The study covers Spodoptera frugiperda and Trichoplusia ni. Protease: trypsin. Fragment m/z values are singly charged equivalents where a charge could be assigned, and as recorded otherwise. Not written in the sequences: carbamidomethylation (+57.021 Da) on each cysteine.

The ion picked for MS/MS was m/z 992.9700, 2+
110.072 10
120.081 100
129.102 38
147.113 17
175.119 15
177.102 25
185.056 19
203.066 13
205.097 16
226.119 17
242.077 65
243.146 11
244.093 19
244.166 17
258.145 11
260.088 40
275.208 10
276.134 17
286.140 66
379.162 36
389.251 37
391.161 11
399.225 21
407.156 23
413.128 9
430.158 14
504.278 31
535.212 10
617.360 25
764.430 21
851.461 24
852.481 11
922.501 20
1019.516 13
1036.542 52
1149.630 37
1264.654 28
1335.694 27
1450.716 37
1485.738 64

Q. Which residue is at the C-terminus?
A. That is lysine (K).

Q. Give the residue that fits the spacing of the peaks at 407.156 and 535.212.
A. The gap comes to 128.056. The residue that fits is glutamine (Q), residue mass 128.059.

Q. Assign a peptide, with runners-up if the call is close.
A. DSGFQDADINASFLDNKK [0.99]

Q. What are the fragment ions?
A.
y1+	147.11
y2+	275.21
y3+	389.25
y4+	504.28
y5+	617.36
y6+	764.43
y7+	851.46
y8+	922.50
y9+	1036.54
y10+	1149.63
y11+	1264.65
y12+	1335.69
y13+	1450.72
b2+	203.07
b3+	260.09
b4+	407.16
b5+	535.21
y1-H2O+	129.10
y9-NH3+	1019.52
b2-H2O+	185.06
b3-H2O+	242.08
a4+	379.16
int(GF-CO)	177.10
int(GF)	205.10
int(NK)	243.15
int(QD)	244.09
int(FQ)	276.13
int(FQD)	391.16
int(QDAD)	430.16
imm. F	120.08